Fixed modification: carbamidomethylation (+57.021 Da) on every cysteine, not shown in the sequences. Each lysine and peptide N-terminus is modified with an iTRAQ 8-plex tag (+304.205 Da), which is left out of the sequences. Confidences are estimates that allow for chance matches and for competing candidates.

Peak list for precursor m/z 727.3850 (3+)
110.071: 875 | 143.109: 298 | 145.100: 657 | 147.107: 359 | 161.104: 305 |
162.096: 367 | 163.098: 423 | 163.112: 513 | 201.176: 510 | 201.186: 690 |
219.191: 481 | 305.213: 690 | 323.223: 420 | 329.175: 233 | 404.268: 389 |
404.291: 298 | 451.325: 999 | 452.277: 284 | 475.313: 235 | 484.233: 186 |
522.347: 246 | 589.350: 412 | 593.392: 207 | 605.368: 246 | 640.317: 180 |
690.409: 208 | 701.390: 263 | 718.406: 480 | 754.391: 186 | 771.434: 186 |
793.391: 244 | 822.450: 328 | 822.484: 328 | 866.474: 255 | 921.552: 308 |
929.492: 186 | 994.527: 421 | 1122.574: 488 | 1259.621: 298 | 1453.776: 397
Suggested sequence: VANEFEQHVDNAAK - 99%
Modifications: only the fixed ones; Chemical formula: C81[13C]14H150N26[15N]2O30; Explained intensity: 41%; Bonds covered: 10 of 13; Protein match: Alanine--tRNA ligase (Ahy_A03g016492, A0A445E3E5); Taxon: Arachis hypogaea; Neutral mass: 2179.133 Da; Order not shown by the fragments: V1-A2, F5-E6, D10-N11
Fragment assignments: y1 +K = 451.325 | y2 +A = 522.347 | y3 +A = 593.392 | y5 +DN = 822.450 | b2 +VA = 475.313 | b3 +N = 589.350 | b4 +E = 718.406 | b6 +FE = 994.527 | b7 +Q = 1122.574 | b8 +H = 1259.621 | y4-NH3 = 690.409 | b4-NH3 = 701.390 | Imm-H = 110.071 | intact tag = 305.213

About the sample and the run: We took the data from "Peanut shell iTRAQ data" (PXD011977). The sample was obtained from Arachis hypogaea. Sample conditions: run type: fraction series; material: shell; extract: high-pH reversed-phase peptide fraction; itraq channels: mixed treatment conditions. Enzyme used for proteolysis: trypsin. Data acquired on TripleTOF 5600.